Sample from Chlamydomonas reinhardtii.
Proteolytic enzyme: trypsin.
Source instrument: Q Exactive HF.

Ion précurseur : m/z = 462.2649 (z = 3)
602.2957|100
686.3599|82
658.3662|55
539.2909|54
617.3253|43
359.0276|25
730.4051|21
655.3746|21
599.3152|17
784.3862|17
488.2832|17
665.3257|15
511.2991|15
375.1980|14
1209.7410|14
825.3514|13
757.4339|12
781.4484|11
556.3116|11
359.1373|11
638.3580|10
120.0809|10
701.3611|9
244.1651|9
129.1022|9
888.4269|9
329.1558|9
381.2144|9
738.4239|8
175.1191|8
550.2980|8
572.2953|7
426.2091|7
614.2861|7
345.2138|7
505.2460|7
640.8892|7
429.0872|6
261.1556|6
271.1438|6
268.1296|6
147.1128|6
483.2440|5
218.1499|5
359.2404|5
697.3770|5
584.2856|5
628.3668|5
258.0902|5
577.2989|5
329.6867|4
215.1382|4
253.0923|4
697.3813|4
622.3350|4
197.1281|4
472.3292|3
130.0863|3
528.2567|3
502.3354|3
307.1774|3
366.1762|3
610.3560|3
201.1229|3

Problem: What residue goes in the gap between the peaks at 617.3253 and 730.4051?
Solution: The gap comes to 113.0798. The residue that fits is leucine or isoleucine (L/I), residue mass 113.0841.

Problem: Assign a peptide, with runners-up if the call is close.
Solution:
  AKLDQVIELNGGK [0.99]

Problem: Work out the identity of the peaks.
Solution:
y1-H2O: 129.1022
y1-NH3: 130.0863
y1: 147.1128
y3: 261.1556
y4: 375.1980
y5: 488.2832
b5: 556.3116
y6-H2O: 599.3152
y6: 617.3253
b6: 655.3746
y7: 730.4051
Probably mixed in: GRDPLFVPC[+57.0215]TPK [z=3] - y2 244.1651, b3 329.1558, y3 345.2138, b4 426.2091, y4 505.2460, b5 539.2909, y5 602.2957, b6 686.3599, y6 701.3611